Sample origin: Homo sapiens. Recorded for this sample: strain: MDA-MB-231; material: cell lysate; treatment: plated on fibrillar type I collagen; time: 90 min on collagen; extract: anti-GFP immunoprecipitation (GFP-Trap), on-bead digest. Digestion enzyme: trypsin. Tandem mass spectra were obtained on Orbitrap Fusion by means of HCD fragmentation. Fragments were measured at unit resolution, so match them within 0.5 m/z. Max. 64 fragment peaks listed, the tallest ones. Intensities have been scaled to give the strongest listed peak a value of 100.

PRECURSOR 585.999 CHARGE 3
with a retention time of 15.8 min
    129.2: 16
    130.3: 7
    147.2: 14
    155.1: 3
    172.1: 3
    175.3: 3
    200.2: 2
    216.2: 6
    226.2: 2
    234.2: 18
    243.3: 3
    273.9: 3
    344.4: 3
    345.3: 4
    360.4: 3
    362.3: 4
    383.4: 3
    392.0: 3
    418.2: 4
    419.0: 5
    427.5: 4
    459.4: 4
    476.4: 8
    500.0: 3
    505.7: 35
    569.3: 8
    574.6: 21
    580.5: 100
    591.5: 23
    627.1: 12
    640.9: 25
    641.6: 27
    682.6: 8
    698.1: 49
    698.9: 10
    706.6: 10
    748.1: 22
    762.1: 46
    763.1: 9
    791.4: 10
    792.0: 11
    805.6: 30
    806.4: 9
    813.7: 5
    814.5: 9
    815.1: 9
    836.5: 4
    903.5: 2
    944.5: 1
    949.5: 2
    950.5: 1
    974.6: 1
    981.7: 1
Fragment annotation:
129.2 y1-H2O
147.2 y1
200.2 b3²⁺
216.2 y2-H2O
234.2 y2
243.3 b2
344.4 y3-H2O
345.3 y3-NH3
362.3 y3
392.0 b6²⁺
427.5 b7²⁺
476.4 y4
505.7 y13³⁺
580.5 prec-H2O³⁺
591.5 b10²⁺
640.9 b11²⁺
698.1 b12²⁺
762.1 b13²⁺
805.6 b14²⁺
903.5 y8
974.6 y9
Putative peptide: IERRVQALNTVNQSK
Confidence: firm
PTMs: none
Explained intensity: 63%
Cleavages seen: 9 of 14
Taxon: Homo sapiens
Order taken from the database: I1-E2, R4-Q6, L8-T10